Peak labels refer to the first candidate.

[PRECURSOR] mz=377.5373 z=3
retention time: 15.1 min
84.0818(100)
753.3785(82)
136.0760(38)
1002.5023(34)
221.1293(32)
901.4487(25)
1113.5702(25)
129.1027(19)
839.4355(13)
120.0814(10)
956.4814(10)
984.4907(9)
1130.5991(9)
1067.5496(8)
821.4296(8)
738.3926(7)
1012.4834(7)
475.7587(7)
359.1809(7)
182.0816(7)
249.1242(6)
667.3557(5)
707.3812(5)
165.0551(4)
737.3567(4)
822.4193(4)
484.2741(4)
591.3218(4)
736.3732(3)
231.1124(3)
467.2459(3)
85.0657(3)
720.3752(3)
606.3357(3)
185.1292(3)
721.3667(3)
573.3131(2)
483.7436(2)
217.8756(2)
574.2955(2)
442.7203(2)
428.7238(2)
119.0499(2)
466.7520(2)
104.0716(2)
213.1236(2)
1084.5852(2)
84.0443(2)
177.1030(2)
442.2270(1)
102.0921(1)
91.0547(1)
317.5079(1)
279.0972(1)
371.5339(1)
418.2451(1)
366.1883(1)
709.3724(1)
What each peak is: 84.0818 (imm. K-NH3), 120.0814 (imm. F), 136.0760 (imm. Y), 182.0816 (y1), 213.1236 (b2-NH3), 279.0972 (y2-NH3), 371.5339 (precursor-H2O+++), 418.2451 (b7++), 442.2270 (y7-H2O++), 442.7203 (y7-NH3++), 466.7520 (b8-NH3++), 667.3557 (y5), 707.3812 (b6), 736.3732 (y6-H2O), 737.3567 (y6-NH3), 901.4487 (y7), 984.4907 (y8-H2O), 1002.5023 (y8), 1130.5991 (precursor)
Leading candidate: KTFSSRKNY
ID confidence: 99%
Monoisotopic mass: 1129.5880 Da; Explained intensity: 47%; Cleavages seen: 6 of 8; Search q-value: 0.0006; Protein match: Zinc finger and BTB domain-containing protein 45 (ZBTB45, Q96K62); Protein's organism: Homo sapiens; Residues the ladder does not order: F3-S4, S5-R6

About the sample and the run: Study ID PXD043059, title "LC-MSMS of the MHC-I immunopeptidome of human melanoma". Species: Homo sapiens. Sample conditions: extract: MHC class I immunoprecipitated peptides. Peptides analyzed as is, no protease digest. MS used: orbitrap.